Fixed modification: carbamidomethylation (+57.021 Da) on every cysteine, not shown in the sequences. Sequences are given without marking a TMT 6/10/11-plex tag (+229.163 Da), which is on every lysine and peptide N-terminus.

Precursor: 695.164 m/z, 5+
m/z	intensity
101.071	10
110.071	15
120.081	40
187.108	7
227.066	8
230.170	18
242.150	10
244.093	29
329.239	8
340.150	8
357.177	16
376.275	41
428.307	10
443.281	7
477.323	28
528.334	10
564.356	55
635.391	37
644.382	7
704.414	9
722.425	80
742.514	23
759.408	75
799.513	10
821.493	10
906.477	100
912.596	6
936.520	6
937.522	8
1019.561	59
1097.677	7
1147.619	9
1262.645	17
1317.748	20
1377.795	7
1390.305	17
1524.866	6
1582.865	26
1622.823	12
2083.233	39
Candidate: unidentified

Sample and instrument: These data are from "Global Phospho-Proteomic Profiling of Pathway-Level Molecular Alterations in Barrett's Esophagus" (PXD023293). The sample originates from Homo sapiens. Conditions of this sample: material: esophageal biopsy; multiplexed: Barrett's esophagus, paired adjacent normal and non-Barrett's control biopsies. The proteins were cleaved with trypsin. The instrument was Q Exactive HF-X. Charge deconvolution was applied to those fragments whose charge was readable.